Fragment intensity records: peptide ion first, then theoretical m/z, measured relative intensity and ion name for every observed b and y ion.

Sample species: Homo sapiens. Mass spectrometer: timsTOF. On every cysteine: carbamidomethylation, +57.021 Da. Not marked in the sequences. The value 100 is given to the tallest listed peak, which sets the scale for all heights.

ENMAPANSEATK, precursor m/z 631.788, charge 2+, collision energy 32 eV
244.093 Th, 17 b2 / 248.160 Th, 8 y2 /
319.198 Th, 8 y3 / 375.133 Th, 27 b3 /
446.170 Th, 16 b4 / 448.240 Th, 11 y4 /
535.272 Th, 7 y5 / 614.260 Th, 19 b6 /
649.315 Th, 14 y6 / 720.352 Th, 9 y7 /
817.405 Th, 100 y8 / 888.442 Th, 25 y9 /
944.378 Th, 6 b9 / 1019.483 Th, 7 y10 /
1133.526 Th, 7 y11

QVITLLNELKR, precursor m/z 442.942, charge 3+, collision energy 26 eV
303.214 Th, 79 y2 / 330.195 Th, 51 y5^2+ /
386.737 Th, 61 y6^2+ / 416.298 Th, 80 y3 /
443.279 Th, 77 y7^2+ / 493.803 Th, 100 y8^2+ /
545.341 Th, 49 y4 / 550.345 Th, 51 y9^2+ /
555.350 Th, 65 b5 / 599.880 Th, 71 y10^2+ /
659.383 Th, 68 y5 / 772.468 Th, 77 y6 /
885.552 Th, 17 y7 / 986.599 Th, 40 y8

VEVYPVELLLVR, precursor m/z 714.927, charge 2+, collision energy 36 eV
229.118 Th, 20 b2 / 274.187 Th, 31 y2 /
328.187 Th, 24 b3 / 387.271 Th, 22 y3 /
491.250 Th, 27 b4 / 500.355 Th, 12 y4 /
588.303 Th, 13 b5 / 613.440 Th, 20 y5 /
742.482 Th, 14 y6 / 841.551 Th, 15 y7 /
938.603 Th, 100 y8 / 1042.582 Th, 13 b9 /
1101.667 Th, 17 y9 / 1200.735 Th, 12 y10 /
1329.778 Th, 11 y11

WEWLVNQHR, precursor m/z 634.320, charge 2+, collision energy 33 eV
312.178 Th, 45 y2 / 316.129 Th, 53 b2 /
440.236 Th, 28 y3 / 502.208 Th, 25 b3 /
554.279 Th, 24 y4 / 615.293 Th, 34 b4 /
653.348 Th, 95 y5 / 714.361 Th, 33 b5 /
766.432 Th, 38 y6 / 828.404 Th, 32 b6 /
952.511 Th, 100 y7 / 956.462 Th, 29 b7 /
1081.554 Th, 35 y8

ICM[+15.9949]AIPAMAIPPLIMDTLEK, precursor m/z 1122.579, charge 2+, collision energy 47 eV
274.122 Th, 100 b2 / 492.194 Th, 54 b4 /
605.279 Th, 57 b5 / 904.409 Th, 92 b8 /
975.446 Th, 38 b9 / 1088.530 Th, 49 b10 /
1156.628 Th, 42 y10 / 1269.712 Th, 44 y11 /
1340.749 Th, 31 y12 / 1471.790 Th, 41 y13 /
1639.880 Th, 34 y15

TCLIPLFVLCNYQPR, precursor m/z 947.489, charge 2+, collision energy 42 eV
262.086 Th, 100 b2 / 272.172 Th, 55 y2 /
375.170 Th, 25 b3 / 400.230 Th, 47 y3 /
488.254 Th, 48 b4 / 698.391 Th, 29 b6 /
837.367 Th, 60 y6 / 944.527 Th, 60 b8 /
950.451 Th, 22 y7 / 1049.520 Th, 63 y8 /
1196.588 Th, 46 y9 / 1331.685 Th, 39 b11 /
1406.725 Th, 36 y11

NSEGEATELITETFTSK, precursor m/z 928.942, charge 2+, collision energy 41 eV
202.082 Th, 34 b2 / 331.125 Th, 68 b3 /
335.193 Th, 37 y3 / 388.146 Th, 62 b4 /
482.261 Th, 34 y4 / 517.189 Th, 100 b5 /
583.309 Th, 51 y5 / 588.226 Th, 48 b6 /
689.274 Th, 28 b7 / 712.351 Th, 57 y6 /
813.399 Th, 60 y7 / 818.316 Th, 46 b8 /
926.483 Th, 27 y8 / 931.400 Th, 24 b9 /
1039.567 Th, 20 y9 / 1044.484 Th, 84 b10 /
1145.532 Th, 43 b11 / 1168.610 Th, 73 y10 /
1269.657 Th, 29 y11 / 1274.575 Th, 26 b12 /
1340.694 Th, 27 y12 / 1469.737 Th, 35 y13 /
1526.758 Th, 23 y14